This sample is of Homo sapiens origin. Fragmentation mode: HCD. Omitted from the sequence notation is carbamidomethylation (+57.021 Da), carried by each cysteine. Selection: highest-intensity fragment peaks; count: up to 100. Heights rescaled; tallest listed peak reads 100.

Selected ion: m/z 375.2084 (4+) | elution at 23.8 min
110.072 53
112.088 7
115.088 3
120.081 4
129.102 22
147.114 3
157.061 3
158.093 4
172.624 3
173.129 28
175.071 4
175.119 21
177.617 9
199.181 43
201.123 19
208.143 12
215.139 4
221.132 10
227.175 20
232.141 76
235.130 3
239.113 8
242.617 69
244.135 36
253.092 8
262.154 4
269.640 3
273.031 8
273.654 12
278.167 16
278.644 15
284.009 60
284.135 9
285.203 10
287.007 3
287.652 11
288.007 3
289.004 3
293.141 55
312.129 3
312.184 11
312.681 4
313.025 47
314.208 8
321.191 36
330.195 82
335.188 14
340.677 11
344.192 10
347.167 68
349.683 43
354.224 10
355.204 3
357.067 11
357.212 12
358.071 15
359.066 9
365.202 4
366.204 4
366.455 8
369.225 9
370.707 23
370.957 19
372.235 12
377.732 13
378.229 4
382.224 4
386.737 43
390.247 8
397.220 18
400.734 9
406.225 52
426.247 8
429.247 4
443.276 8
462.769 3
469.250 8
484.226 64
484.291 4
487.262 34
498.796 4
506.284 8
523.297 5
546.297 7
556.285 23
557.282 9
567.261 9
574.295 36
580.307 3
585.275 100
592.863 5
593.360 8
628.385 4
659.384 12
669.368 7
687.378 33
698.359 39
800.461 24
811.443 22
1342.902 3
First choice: [Carbamyl]-IKSDSILLTHDGR (prob. 0.90)
Molecular formula: C63H108N20O22
Monoisotopic mass: 1496.7947 Da
Intensity explained: 52%
Annotation: 585.275 (y5+); 232.141 (y2+); 242.617 (y4++); 347.167 (y3+); 484.226 (y4+); 293.141 (y5++); 110.072 (immonium H); 406.225 (y7++); 349.683 (y6++); 199.181 (IL-CO internal); 698.359 (y6+); 173.129 (SI-CO internal); 370.707 (precursor-H2O++++); 811.443 (y7+); 129.102 (a1+); 175.119 (y1+); 227.175 (IL internal); 370.957 (precursor-H2O++++ M+1); 201.123 (SI internal); 397.220 (y7-H2O++); 340.677 (y6-H2O++); 567.261 (y5-H2O+); 400.734 (b7++); 284.135 (y5-H2O++); 239.113 (TH internal); 506.284 (y9++); 253.092 (HD internal); 314.208 (SIL internal); 112.088 (immonium R-NH3); 215.139 (LT internal); 158.093 (y1-NH3+); 498.796 (b9-H2O++); 462.769 (y8++)